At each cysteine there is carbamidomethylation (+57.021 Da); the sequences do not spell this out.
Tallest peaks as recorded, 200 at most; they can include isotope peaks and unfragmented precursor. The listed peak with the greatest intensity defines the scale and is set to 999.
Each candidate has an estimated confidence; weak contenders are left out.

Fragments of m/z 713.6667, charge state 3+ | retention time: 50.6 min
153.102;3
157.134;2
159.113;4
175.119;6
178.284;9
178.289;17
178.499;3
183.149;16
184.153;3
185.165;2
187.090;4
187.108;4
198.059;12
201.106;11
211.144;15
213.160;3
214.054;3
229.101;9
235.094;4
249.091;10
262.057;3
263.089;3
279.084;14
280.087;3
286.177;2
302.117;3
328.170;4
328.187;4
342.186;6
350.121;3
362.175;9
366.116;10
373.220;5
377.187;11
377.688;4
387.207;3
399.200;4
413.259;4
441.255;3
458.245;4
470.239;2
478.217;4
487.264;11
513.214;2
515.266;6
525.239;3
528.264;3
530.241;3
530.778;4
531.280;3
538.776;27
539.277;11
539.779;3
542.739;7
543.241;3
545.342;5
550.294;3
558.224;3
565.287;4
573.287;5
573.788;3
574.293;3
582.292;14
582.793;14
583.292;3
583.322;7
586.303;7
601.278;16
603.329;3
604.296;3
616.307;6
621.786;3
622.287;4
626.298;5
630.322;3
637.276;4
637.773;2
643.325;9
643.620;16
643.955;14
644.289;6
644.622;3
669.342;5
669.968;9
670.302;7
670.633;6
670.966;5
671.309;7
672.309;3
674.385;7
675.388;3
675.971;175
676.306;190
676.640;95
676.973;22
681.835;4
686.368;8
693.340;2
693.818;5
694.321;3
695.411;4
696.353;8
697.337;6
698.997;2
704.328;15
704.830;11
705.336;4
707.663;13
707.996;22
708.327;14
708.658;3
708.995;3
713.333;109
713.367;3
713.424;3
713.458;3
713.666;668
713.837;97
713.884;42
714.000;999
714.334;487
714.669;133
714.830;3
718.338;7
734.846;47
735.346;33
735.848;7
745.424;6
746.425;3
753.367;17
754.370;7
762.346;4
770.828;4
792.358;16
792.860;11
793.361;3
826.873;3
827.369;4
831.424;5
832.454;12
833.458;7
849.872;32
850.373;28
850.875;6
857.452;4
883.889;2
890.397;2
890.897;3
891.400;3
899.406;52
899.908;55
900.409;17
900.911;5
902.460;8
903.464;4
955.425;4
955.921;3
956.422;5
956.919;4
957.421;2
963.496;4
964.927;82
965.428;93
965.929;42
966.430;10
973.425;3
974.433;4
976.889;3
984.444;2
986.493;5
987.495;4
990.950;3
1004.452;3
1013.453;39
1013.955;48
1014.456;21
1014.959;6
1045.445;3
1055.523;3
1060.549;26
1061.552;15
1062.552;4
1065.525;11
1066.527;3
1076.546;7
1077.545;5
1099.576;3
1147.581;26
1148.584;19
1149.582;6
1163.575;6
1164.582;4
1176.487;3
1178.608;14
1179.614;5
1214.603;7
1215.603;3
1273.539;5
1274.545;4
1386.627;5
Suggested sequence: LPMVDDLRDESDHENPTR
Certainty: 99%
Modified residues: none; Formula: C87H139N27O34S; Theoretical neutral mass: 2137.9698 Da; Precursor mass error: +3.9 ppm; Backbone bonds with an ion: 13 of 17; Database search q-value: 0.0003; Protein: DNA topoisomerase 4 subunit A (parC, P0AFI3); Location: 279-296
Peak assignments: precursor 3+ isotope at 714.000, precursor 3+ at 713.666, precursor 3+ 2nd isotope at 714.334, y_17 3+ isotope at 676.306, y_17 3+ at 675.971, precursor 3+ 3rd isotope at 714.669, y_17 3+ 2nd isotope at 676.640, y_16 2+ isotope at 965.428, y_16 2+ at 964.927, y_15 2+ isotope at 899.908, y_15 2+ at 899.406, y_17 2+ isotope at 1013.955, y_12 2+ at 734.846, y_16 2+ 2nd isotope at 965.929, y_17 2+ at 1013.453, y_12 2+ isotope at 735.346, y_14 2+ at 849.872, y_14 2+ isotope at 850.373, precursor-NH3 3+ at 707.996, y_17 3+ 3rd isotope at 676.973, y_17 2+ 2nd isotope at 1014.456, y_6 at 753.367, y_15 2+ 2nd isotope at 900.409, y_16 3+ at 643.620, y_13 2+ at 792.358, a_2 at 183.149, b_2 at 211.144, y_16 3+ isotope at 643.955, precursor-NH3 3+ isotope at 708.327, precursor-H2O 3+ at 707.663, y_4 at 487.264, y_6 2+ at 377.187, y_13 2+ isotope at 792.860, y_16 2+ 3rd isotope at 966.430, y_12 2+ 2nd isotope at 735.848, b_6 at 671.309, y_6 isotope at 754.370, y_9 2+ at 542.739, y_17 2+ 3rd isotope at 1014.959, y_1 at 175.119, y_14 2+ 2nd isotope at 850.875, b_3 at 342.186, y_16 3+ 2nd isotope at 644.289, y_5 at 616.307, y_16-NH3 2+ at 956.422, y_15 2+ 3rd isotope at 900.911, b_12 at 1386.627, b_12 2+ at 693.818, y_3 at 373.220, int(PMV) at 328.170, b_13 2+ at 762.346, b_17-NH3 2+ at 974.433, y_8 at 955.425, y_8 2+ at 478.217, a_4 at 413.259, b_14 2+ isotope at 827.369, y_6 2+ isotope at 377.688, y_16-NH3 2+ isotope at 956.919, y_15-NH3 2+ at 890.897, int(PMVDD) at 558.224, y_13 2+ 2nd isotope at 793.361, y_17-H2O 2+ at 1004.452, y_15-NH3 2+ isotope at 891.400, precursor-NH3 3+ 2nd isotope at 708.658, y_9 2+ isotope at 543.241, b_4 at 441.255, y_16 3+ 3rd isotope at 644.622, a_2 isotope at 184.153, b_9 2+ at 528.264, b_12 2+ isotope at 694.321, b_6 isotope at 672.309, precursor-NH3 3+ 3rd isotope at 708.995, b_9 at 1055.523, b_14 2+ at 826.873, y_15-H2O 2+ at 890.397, y_4-NH3 at 470.239, b_15 2+ at 883.889, y_16-NH3 2+ 2nd isotope at 957.421

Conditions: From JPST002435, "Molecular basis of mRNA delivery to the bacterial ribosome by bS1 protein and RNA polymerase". Taxonomy: Escherichia coli. Sample details: fraction: peptide SEC fraction 10. Proteolysis was carried out with trypsin. Data were collected with HCD fragmentation on Orbitrap Fusion Lumos.